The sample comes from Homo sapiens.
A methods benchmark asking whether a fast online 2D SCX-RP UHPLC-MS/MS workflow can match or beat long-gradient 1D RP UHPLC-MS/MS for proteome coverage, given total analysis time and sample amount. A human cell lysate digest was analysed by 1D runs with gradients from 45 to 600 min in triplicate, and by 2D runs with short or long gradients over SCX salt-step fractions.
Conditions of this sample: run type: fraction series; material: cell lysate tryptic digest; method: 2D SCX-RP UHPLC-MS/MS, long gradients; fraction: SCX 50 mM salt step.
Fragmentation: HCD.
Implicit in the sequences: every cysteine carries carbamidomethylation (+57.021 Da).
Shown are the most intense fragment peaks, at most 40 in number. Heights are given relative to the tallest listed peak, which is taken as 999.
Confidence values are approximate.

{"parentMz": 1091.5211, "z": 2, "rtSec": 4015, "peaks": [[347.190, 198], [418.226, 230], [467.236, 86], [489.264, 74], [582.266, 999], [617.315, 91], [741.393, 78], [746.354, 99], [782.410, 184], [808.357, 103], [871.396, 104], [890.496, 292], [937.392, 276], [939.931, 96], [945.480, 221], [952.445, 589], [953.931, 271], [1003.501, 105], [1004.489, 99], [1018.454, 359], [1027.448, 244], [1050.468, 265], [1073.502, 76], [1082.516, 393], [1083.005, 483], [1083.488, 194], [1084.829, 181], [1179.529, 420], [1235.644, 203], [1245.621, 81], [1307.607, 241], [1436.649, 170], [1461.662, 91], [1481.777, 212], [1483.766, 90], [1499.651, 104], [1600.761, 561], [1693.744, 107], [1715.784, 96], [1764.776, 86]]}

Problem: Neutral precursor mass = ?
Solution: 2181.028 Da, from (m/z − 1.00728) × 2.

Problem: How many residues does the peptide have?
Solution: 18 residues in total.

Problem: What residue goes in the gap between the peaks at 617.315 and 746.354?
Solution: A difference of 129.039 is observed; it matches glutamate (E), residue mass 129.043.

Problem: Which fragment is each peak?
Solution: 347.19 (y3 +AEK); 418.23 (y4 +A); 489.26 (y5 +A); 617.32 (y6 +Q); 746.35 (y7 +E); 1003.50 (y9 +KE); 1245.62 (y11 +IE); 1600.76 (y14 +PEE); 1715.78 (y15 +D); 467.24 (b3 +FYR); 582.27 (b4 +D); 808.36 (b6 +PE); 937.39 (b7 +E); 1050.47 (b8 +I); 1179.53 (b9 +E); 1307.61 (b10 +K); 1436.65 (b11 +E); 1693.74 (b13 +EQ); 1764.78 (b14 +A); 953.93 (b16 2+ +AA); 1018.45 (b17 2+ +E); 1082.52 (precursor-H2O 2+); 1083.01 (precursor-NH3 2+)

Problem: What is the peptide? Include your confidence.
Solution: FYRDPEEIEKEEQAAAEK [high]

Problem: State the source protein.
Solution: Small ribosomal subunit protein uS2B (RPSA2, A0A8I5KQE6), residues 203 to 220; the same sequence is also encoded elsewhere (other genes: 1).

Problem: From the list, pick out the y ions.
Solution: y3, y4, y5, y6, y7, y9, y11, y14 and y15.